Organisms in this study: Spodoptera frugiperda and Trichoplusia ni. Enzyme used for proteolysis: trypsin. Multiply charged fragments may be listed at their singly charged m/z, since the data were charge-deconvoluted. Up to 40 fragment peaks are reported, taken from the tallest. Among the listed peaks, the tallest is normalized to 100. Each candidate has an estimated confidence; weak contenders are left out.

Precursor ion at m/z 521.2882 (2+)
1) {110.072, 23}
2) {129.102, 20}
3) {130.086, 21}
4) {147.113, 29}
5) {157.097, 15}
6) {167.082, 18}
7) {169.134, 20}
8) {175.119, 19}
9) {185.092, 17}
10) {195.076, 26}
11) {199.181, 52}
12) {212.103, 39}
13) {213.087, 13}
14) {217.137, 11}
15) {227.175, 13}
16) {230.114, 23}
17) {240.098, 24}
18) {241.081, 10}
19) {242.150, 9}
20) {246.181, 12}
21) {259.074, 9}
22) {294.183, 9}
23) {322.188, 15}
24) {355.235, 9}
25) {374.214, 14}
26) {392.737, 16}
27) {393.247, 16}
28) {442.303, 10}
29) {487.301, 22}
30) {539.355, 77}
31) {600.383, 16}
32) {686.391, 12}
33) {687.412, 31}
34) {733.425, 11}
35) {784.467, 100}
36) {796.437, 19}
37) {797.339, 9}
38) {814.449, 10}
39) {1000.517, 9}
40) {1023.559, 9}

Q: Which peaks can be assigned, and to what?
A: 175.119 = y1 +R | 374.214 = y3 +QA | 487.301 = y4 +L | 600.383 = y5 +L | 687.412 = y6 +S | 784.467 = y7 +P | 392.737 = y7^2 | 240.098 = b2-H2O | 241.081 = b2-NH3 | 230.114 = a2 | 355.235 = internal-LLQ

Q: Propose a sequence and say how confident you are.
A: QEPSLLQAR
Certainty: very strong